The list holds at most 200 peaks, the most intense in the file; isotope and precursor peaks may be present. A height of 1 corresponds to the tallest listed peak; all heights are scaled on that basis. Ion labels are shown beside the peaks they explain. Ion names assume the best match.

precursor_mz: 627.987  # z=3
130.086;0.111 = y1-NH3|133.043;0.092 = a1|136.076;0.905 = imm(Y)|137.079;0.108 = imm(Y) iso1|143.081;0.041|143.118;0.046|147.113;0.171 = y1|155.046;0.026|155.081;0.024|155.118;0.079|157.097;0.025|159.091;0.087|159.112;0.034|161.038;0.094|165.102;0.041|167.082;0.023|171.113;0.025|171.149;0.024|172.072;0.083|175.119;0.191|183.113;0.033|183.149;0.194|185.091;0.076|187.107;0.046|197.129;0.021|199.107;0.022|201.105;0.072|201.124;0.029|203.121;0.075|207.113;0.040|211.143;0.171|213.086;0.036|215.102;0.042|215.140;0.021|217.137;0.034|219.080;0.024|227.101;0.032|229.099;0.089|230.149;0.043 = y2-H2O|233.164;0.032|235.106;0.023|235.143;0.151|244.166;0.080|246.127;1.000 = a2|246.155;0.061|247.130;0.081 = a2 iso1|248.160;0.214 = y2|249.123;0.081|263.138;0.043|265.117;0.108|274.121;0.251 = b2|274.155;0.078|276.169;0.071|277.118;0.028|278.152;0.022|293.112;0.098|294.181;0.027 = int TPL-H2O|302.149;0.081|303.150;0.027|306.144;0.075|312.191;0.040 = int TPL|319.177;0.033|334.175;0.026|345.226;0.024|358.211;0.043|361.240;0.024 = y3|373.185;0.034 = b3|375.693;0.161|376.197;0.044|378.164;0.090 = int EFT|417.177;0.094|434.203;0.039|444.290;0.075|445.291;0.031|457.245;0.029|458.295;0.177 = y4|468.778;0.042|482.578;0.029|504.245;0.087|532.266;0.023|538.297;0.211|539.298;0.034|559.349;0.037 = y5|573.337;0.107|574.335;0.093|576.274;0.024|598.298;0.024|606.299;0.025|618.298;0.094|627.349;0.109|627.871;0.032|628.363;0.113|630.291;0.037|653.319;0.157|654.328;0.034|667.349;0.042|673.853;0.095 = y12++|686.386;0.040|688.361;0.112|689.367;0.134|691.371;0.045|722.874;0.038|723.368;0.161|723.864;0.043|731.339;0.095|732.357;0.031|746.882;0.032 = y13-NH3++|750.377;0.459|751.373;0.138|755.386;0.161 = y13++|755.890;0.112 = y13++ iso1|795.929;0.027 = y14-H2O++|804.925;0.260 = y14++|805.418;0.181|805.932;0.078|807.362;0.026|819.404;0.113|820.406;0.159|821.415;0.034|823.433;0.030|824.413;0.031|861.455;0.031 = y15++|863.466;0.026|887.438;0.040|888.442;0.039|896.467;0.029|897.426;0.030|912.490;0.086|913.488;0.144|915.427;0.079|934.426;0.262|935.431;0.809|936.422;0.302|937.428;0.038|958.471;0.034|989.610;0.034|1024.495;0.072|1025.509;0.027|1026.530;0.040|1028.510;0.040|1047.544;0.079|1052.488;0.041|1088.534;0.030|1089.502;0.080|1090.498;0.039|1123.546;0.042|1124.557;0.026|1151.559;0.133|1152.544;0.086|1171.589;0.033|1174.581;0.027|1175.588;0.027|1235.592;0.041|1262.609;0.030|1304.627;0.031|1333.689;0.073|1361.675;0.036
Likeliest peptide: C[Carbamidomethyl]IVYNRPGSEFTPLTK [high, 90%]
Elemental formula: C84H132N22O25S; Monoisotopic mass: 1880.9455 Da; Matched intensity: 30%; Neutral mass: 1880.939 Da; Stretches of unproven order: N5-F11

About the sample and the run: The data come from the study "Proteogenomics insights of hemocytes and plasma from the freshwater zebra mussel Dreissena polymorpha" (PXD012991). In terms of species, the sample is from Dreissena polymorpha. The protease here was trypsin. Run on Q Exactive.